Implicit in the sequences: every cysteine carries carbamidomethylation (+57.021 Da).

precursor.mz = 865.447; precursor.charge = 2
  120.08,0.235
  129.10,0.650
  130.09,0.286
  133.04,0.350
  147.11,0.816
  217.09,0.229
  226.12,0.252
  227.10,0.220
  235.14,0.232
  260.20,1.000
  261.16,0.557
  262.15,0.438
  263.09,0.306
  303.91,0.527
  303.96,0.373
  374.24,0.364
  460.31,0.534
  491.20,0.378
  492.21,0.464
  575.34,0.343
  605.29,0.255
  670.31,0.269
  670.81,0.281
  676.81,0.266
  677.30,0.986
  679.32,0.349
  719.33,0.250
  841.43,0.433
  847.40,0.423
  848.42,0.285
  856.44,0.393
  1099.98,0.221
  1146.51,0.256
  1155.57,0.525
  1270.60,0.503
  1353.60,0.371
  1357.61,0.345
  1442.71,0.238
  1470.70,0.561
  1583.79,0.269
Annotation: y1 = 147.11, y2 = 260.20, y4 = 460.31, y5 = 575.34, b7 = 841.43, b10 = 1155.57, b11 = 1270.60, b12 = 1357.61, b12++ = 679.32, b13 = 1470.70, b14 = 1583.79, y1-H2O = 129.10, y1-NH3 = 130.09, b12-H2O++ = 670.31, b12-NH3++ = 670.81, a13 = 1442.71, p-H2O++ = 856.44
Shortlist: {"IERELAEAQDDSILK": "highly likely, 90%"}
PTMs: none
Elemental formula: C73H124N20O28
Matched intensity: 49%
Cleavages seen: 6 of 14
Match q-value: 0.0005
Organism: Mus musculus
Neutral mass: 1728.879 Da
Residues whose order the peaks leave open: I1-E7, A8-D10

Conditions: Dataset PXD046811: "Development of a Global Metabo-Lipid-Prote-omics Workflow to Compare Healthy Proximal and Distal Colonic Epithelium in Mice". Derived from Mus musculus. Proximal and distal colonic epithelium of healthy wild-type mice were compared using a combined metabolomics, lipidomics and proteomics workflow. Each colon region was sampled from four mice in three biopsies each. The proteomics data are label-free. Conditions of this sample: genotype: wild type; health: healthy. Protease used: trypsin. The peptide ions were fragmented by HCD; the mass spectrometer was Q Exactive HF-X.